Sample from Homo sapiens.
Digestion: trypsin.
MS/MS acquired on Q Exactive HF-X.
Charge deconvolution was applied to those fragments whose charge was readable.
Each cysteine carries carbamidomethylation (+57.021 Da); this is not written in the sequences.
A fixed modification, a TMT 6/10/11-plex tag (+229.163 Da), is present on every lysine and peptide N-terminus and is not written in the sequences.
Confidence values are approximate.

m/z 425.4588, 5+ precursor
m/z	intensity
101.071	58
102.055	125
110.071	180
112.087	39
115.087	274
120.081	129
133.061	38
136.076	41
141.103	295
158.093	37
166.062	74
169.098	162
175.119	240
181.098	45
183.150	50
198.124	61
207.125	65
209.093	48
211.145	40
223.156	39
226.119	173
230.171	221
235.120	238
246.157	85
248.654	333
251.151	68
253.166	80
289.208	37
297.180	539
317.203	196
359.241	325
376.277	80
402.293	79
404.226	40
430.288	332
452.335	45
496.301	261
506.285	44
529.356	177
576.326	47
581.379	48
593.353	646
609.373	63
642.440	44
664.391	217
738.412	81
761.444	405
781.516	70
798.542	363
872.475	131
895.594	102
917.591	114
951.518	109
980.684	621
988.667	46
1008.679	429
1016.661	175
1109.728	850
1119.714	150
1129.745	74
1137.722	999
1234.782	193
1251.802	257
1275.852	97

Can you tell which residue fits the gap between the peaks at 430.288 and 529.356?
They sit 99.068 apart, and that matches valine (V) (residue mass 99.068).

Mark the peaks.
175.12: y1
246.16: y2
359.24: y3
496.30: y4
248.65: y4^2
593.35: y5
297.18: y5^2
664.39: y6
761.44: y7
317.20: b1
430.29: b2
529.36: b3
642.44: b4
798.54: b5
895.59: b6
1008.68: b7
1137.72: b8
1234.78: b9
158.09: y1-17
576.33: y5-17
872.48: y8-17
781.52: b5-17
1119.71: b8-18
609.37: b9-17^2
289.21: a1
402.29: a2
980.68: a7
1109.73: a8
141.10: int PA-28
169.10: int PA
183.15: int PL-28
198.12: int PQ-28
207.13: int PH-28
211.15: int PL
223.16: int HL-28
226.12: int PQ
235.12: int PH
251.15: int HL
101.07: imm(Q)
102.06: imm(E)
110.07: imm(H)
112.09: imm(R-17)
230.17: whole tag

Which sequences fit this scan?
#1 SIVIRPLEPQPAPHLAR | 0.99